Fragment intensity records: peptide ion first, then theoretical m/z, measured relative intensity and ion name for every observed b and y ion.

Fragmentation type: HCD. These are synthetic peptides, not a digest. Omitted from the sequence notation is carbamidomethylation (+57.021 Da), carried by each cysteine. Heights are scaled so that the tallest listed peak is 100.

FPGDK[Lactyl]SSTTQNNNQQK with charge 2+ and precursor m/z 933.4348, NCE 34
147.113/23 "y1"
245.128/30 "b2"
275.171/37 "y2"
417.177/59 "b4"
517.273/36 "y4"
617.293/29 "b5"
631.316/28 "y5"
745.359/50 "y6"
859.901/66 "y15²⁺"
873.417/43 "y7"
974.465/62 "y8"
1075.513/54 "y9"
1162.545/40 "y10"
1235.554/21 "b11"
1249.577/100 "y11"

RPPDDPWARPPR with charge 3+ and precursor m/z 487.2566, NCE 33
175.119/34 "y1"
254.161/1 "b2"
272.172/2 "y2"
291.138/1 "b5²⁺"
298.685/1 "y5²⁺"
351.214/2 "b3"
369.224/30 "y3"
391.725/1 "y6²⁺"
440.251/100 "y7²⁺"
466.241/7 "b4"
497.764/4 "y8²⁺"
555.278/1 "y9²⁺"
581.268/49 "b5"
596.363/1 "y5"
603.804/4 "y10²⁺"
652.331/7 "y11²⁺"
678.321/3 "b6"
879.495/1 "y7"

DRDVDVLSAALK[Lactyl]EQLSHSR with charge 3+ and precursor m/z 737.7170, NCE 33
175.119/21 "y1"
262.151/17 "y2"
301.132/3 "b5²⁺"
350.667/5 "b6²⁺"
387.162/3 "b3"
399.210/16 "y3"
407.209/8 "b7²⁺"
428.717/3 "y7²⁺"
450.725/13 "b8²⁺"
486.242/57 "y4"
486.243/57 "b9²⁺"
521.762/8 "b10²⁺"
528.775/18 "y8²⁺"
585.317/14 "y9²⁺"
599.326/32 "y5"
601.258/30 "b5"
620.836/8 "y10²⁺"
699.870/3 "y12²⁺"
700.326/48 "b6"
727.385/44 "y6"
813.410/26 "b7"
856.427/100 "y7"
863.455/2 "b15²⁺"
863.460/2 "y15²⁺"
900.442/16 "b8"
971.479/36 "b9"
1019.016/2 "b18²⁺"
1042.516/59 "b10"
1056.543/73 "y8"
1155.600/41 "b11"
1169.627/40 "y9"
1240.664/22 "y10"
1311.702/7 "y11"
1355.717/7 "b12"
1398.734/9 "y12"
1484.759/8 "b13"
1612.818/2 "b14"

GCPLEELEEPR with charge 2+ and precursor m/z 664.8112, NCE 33
175.119/7 "y1"
218.059/21 "b2"
272.172/41 "y2"
315.112/2 "b3"
401.214/9 "y3"
428.196/2 "b4"
451.217/1 "y7²⁺"
530.257/14 "y4"
556.285/31 "y9²⁺"
557.239/1 "b5"
643.341/20 "y5"
772.384/30 "y6"
901.426/66 "y7"
1014.510/29 "y8"
1111.563/100 "y9"

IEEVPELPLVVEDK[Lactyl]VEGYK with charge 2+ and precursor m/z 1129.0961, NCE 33
147.113/3 "y1"
243.134/91 "b2"
310.176/2 "y2"
367.198/8 "y3"
372.177/100 "b3"
471.245/14 "b4"
496.240/11 "y4"
568.298/3 "b5"
595.309/8 "y5"
697.340/4 "b6"
724.388/6 "y12²⁺"
780.930/4 "y13²⁺"
795.425/20 "y6"
810.424/4 "b7"
893.977/3 "y15²⁺"
910.452/14 "y7"
943.511/1 "y16²⁺"
1020.561/1 "b9"
1039.494/23 "y8"
1138.563/34 "y9"
1237.631/16 "y10"
1350.715/6 "y11"
1447.768/89 "y12"
1560.852/9 "y13"
1689.895/3 "y14"
1786.947/39 "y15"
1886.016/1 "y16"

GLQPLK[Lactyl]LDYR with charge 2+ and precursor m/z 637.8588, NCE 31
171.113/28 "b2"
175.119/12 "y1"
299.171/14 "b3"
338.182/59 "y2"
396.224/2 "b4"
440.250/4 "y6²⁺"
453.209/8 "y3"
469.271/1 "b8²⁺"
488.777/12 "y7²⁺"
509.308/1 "b5"
566.293/16 "y4"
709.424/1 "b6"
766.409/11 "y5"
879.493/5 "y6"
976.546/100 "y7"
1104.605/2 "y8"

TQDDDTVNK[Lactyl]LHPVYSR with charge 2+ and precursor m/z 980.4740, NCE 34
175.119/18 "y1"
230.114/18 "b2"
345.140/8 "b3"
425.214/10 "y3"
621.336/100 "y5"
758.394/57 "y6"
871.478/33 "y7"
1071.595/18 "y8"
1089.469/10 "b9"
1185.637/40 "y9"
1284.706/15 "y10"
1385.754/12 "y11"
1500.781/8 "y12"
1730.834/9 "y14"

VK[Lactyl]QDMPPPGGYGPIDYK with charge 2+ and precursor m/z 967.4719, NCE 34
147.113/18 "y1"
300.192/49 "b2"
310.176/17 "y2"
425.203/6 "y3"
428.250/7 "b3"
543.277/26 "b4"
582.290/8 "y11²⁺"
630.817/10 "y12²⁺"
635.340/5 "y5"
674.318/5 "b5"
692.361/15 "y6"
855.425/13 "y7"
912.446/11 "y8"
969.468/14 "y9"
1066.520/34 "y10"
1163.573/50 "y11"
1260.626/100 "y12"
1391.666/11 "y13"

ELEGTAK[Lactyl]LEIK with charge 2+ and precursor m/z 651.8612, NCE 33
147.113/57 "y1"
243.134/5 "b2"
260.197/45 "y2"
387.242/3 "y6²⁺"
389.239/41 "y3"
437.766/5 "y7²⁺"
502.324/54 "y4"
702.440/58 "y5"
773.477/67 "y6"
874.524/100 "y7"
931.546/3 "y8"

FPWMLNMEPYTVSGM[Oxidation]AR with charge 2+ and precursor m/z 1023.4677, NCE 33
175.119/100 "y1"
245.128/65 "b2"
431.208/53 "b3"
562.248/26 "b4"
789.375/22 "b6"
997.477/50 "y9"
1126.520/29 "y10"
1484.687/25 "y13"

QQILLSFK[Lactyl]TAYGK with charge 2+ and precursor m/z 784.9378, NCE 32
147.113/100 "y1"
204.134/15 "y2"
257.124/68 "b2"
367.198/26 "y3"
370.208/23 "b3"
438.235/9 "y4"
483.293/11 "b4"
487.253/7 "y8²⁺"
539.282/17 "y5"
566.324/4 "b9²⁺"
683.374/1 "b11²⁺"
739.398/16 "y6"
886.467/14 "y7"
973.499/93 "y8"
1086.583/42 "y9"
1199.667/26 "y10"